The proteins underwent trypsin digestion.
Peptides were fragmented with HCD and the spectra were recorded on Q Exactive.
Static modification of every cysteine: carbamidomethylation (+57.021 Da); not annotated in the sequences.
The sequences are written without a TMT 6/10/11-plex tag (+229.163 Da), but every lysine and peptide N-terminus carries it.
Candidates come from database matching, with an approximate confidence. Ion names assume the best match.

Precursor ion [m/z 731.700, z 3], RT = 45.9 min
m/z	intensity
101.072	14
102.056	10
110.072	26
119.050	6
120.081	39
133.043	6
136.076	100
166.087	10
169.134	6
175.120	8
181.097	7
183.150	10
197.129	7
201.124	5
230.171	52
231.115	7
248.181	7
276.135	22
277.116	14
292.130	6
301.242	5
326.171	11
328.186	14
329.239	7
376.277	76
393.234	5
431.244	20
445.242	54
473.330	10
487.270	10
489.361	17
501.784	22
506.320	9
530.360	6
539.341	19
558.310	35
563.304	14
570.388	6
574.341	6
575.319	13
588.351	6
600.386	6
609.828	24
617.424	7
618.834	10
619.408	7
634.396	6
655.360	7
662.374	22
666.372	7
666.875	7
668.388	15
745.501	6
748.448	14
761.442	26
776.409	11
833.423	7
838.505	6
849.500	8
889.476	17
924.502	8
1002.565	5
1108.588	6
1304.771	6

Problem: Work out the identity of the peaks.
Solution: 101.072 [imm Q], 102.056 [imm E], 110.072 [imm H], 120.081 [imm F], 136.076 [imm Y], 166.087 [y(1)], 201.124 [int SI], 230.171 [intact tag], 276.135 [y(2)-H2O], 277.116 [y(2)-NH3], 292.130 [int YQ], 445.242 [b(6)^2+], 487.270 [b(2)], 501.784 [b(7)^2+], 558.310 [b(3)], 575.319 [b(8)^2+], 609.828 [b(9)-H2O^2+], 618.834 [b(9)^2+], 655.360 [b(4)], 666.372 [b(10)-H2O^2+], 666.875 [b(10)-H2O^2+ isotope], 776.409 [b(12)^2+], 833.423 [b(13)^2+], 889.476 [b(6)], 1002.565 [b(7)]

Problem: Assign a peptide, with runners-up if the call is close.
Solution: QEAPPHIFSISDNAYQF (0.99)

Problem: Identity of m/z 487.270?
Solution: m/z 487.270 is labelled b(2), which refers to the first 2 residues (QE), charge 1+.